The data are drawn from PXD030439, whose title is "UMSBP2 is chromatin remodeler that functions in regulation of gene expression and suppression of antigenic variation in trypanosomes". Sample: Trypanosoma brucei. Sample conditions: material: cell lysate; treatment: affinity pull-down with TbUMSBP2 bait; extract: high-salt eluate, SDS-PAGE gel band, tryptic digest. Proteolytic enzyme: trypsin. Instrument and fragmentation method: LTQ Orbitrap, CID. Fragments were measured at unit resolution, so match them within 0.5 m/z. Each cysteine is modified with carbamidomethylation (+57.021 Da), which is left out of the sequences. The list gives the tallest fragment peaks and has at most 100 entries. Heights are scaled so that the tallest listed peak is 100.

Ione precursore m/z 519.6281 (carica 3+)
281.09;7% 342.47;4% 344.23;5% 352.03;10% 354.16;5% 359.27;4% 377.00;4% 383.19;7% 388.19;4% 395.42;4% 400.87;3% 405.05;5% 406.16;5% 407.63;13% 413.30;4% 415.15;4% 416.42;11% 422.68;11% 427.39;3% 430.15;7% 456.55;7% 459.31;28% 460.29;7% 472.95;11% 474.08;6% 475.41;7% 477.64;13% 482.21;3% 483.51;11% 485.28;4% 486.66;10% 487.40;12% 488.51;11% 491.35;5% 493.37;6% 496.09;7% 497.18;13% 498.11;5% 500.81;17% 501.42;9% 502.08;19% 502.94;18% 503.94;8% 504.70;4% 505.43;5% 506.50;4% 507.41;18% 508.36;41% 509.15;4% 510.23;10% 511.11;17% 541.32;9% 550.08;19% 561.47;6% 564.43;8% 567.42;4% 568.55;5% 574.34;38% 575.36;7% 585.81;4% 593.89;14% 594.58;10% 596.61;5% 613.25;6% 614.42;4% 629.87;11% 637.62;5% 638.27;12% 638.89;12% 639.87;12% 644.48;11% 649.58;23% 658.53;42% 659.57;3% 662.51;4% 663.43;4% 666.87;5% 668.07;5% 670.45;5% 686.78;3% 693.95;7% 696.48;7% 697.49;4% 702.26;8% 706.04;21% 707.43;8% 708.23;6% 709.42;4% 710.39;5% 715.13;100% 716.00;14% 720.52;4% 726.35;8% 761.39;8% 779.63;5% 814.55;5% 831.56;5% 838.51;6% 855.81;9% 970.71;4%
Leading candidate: KLEELIEKDGLNR
Conf.: 99%
Mods: none
Molecular formula: C67H117N19O23
Calculated mass: 1555.8570 Da
Intensity explained: 31%
Backbone bonds with an ion: 8 of 12
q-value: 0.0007
Annotated peaks: 352.03 = y6++; 416.42 = y7++; 459.31 = y4+; 460.29 = y4+ isotope; 472.95 = y8++; 550.08 = b9++; 574.34 = y5+; 575.36 = y5+ isotope; 593.89 = y10++; 658.53 = y11++; 702.26 = y6+; 715.13 = y12++; 726.35 = b6+; 831.56 = y7+